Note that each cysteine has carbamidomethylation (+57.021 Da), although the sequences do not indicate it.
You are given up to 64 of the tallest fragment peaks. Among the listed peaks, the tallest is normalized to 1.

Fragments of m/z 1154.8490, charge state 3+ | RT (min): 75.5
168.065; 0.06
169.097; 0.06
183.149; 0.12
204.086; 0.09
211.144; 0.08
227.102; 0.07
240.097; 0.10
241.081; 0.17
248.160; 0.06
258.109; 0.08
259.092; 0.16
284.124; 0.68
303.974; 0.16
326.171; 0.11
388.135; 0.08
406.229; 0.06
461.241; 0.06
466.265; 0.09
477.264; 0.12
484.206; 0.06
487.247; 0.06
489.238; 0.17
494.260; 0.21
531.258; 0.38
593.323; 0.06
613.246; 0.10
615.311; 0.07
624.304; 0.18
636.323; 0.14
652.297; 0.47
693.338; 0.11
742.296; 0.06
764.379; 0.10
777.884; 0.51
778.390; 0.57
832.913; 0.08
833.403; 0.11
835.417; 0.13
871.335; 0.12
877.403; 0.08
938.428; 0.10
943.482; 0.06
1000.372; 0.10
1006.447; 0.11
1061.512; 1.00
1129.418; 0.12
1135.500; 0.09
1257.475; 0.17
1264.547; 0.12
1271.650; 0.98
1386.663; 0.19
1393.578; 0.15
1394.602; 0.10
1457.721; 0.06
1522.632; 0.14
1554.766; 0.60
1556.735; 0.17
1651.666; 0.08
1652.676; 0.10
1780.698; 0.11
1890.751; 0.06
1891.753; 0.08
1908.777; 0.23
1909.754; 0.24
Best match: YPDLYPQEEEEEEEQPADPLPEAASEASATK
Assignment confidence: 95%
PTMs: none; Calculated mass: 3461.5158 Da; Precursor error: +2.7 ppm; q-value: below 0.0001; Source protein: Mitochondrial intermembrane space import and assembly protein 40 (CHCHD4, Q2KHZ4); Protein positions: 101-131; Observed mass: 3461.525 Da; Order not fixed by the main ion series: Y1-L4, P6-Q7, P19-L20, P21-E22, S25-E26, S28-A29, T30-K31
Fragment assignments: 248.160 is y2, 406.229 is y4, 477.264 is y5, 693.338 is y7, 764.379 is y8, 835.417 is y9, 1061.512 is y11, 531.258 is y11 2+, 1271.650 is y13, 636.323 is y13 2+, 1386.663 is y14, 1457.721 is y15, 1554.766 is y16, 777.884 is y16 2+, 489.238 is b4, 652.297 is b5, 877.403 is b7, 1006.447 is b8, 1135.500 is b9, 1264.547 is b10, 1393.578 is b11, 1522.632 is b12, 1651.666 is b13, 1780.698 is b14, 1908.777 is b15, 832.913 is y17-H2O 2+, 833.403 is y17-NH3 2+, 1890.751 is b15-H2O, 1891.753 is b15-NH3, 461.241 is a4, 624.304 is a5, 169.097 is int PA, 183.149 is int PL-CO, 211.144 is int PL, 227.102 is int PE, 240.097 is int QE-H2O, 241.081 is int EE-H2O, 258.109 is int QE, 259.092 is int EE, 284.124 is int PAD, 326.171 is int PDL, 388.135 is int EEE, 484.206 is int PQEE, 494.260 is int PADPL, 613.246 is int PQEEE, 778.390 is y16 2+ 13C, 1652.676 is b13 13C

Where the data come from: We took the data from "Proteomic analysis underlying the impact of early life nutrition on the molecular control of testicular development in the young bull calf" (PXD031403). The sample is from Bos taurus. Sample conditions: material: testes parenchyma. Cleaved with trypsin. Spectra were acquired by HCD fragmentation; the instrument was Q Exactive.